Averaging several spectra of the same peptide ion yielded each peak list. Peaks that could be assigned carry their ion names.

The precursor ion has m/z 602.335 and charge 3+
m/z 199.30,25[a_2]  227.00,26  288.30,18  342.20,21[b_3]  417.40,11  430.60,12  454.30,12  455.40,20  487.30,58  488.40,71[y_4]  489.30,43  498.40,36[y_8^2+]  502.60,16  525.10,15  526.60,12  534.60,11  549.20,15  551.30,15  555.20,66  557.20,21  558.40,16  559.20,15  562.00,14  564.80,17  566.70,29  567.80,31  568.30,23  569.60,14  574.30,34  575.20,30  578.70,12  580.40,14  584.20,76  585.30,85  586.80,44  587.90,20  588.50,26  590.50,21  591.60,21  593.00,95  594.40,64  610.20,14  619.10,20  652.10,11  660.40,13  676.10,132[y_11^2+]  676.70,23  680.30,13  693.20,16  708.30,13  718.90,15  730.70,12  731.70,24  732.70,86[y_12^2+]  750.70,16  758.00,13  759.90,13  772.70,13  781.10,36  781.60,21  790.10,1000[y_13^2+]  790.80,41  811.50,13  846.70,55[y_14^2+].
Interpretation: LLDLNQLHEQLAELR [99%]
Modified residues: none | Formula: C79H133N23O25 | Bond coverage: 6 of 14 | Source protein: Mediator of RNA polymerase II transcription subunit 27 (med27, Q10477) | Position in protein: 16-30 | Organism: Schizosaccharomyces pombe

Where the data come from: Biological source: Schizosaccharomyces pombe. The data were collected using CID fragmentation. Fragment masses are of low resolution, good to about 0.5 m/z.